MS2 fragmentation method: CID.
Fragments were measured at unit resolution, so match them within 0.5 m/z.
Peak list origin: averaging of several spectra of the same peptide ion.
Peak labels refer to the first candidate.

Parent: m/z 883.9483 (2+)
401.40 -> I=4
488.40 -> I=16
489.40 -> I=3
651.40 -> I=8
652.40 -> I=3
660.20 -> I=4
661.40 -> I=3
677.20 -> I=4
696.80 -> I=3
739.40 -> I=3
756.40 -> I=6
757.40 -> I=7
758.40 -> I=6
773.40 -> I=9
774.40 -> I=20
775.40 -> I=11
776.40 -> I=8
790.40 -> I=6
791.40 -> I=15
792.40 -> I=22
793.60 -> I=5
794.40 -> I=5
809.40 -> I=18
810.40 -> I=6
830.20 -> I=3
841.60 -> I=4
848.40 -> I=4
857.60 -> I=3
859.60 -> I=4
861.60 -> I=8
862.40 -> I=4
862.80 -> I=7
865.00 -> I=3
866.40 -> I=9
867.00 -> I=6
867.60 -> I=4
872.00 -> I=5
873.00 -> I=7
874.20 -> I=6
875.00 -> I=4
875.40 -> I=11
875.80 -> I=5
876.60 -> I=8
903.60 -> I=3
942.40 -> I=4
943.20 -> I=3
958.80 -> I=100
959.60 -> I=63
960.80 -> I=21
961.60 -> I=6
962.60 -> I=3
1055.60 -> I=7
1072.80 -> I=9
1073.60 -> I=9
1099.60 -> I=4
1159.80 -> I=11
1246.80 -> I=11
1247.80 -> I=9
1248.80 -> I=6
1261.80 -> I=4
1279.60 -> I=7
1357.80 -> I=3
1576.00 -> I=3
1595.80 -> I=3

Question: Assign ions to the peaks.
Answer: 401.40: y(3) | 488.40: y(4) | 651.40: y(5) | 861.60: y(7) | 958.80: y(8) | 1072.80: y(9) | 1159.80: y(10) | 1246.80: y(11) | 809.40: b(8) | 1279.60: b(12) | 1055.60: y(9)-NH3 | 1357.80: y(12)-NH3 | 677.20: b(7)-H2O | 791.40: b(8)-H2O | 792.40: b(8)-NH3 | 1099.60: b(11)-NH3 | 489.40: y(4) M+1 | 652.40: y(5) M+1 | 793.60: b(8)-NH3 M+1 | 810.40: b(8) M+1 | 862.40: y(7) M+1 | 1247.80: y(11) M+1

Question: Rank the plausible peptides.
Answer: MGFGQSSNPPLYSLLR
Match probability: 0.99
Close rivals: none

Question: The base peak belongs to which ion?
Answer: Peak m/z 958.80 -> y(8): the last 8 residues (PPLYSLLR), charge 1+.

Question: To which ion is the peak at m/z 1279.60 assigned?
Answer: Peak m/z 1279.60 -> b(12): the first 12 residues (MGFGQSSNPPLY), charge 1+.

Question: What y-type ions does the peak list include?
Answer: y3, y4, y5, y7, y8, y9, y10 and y11.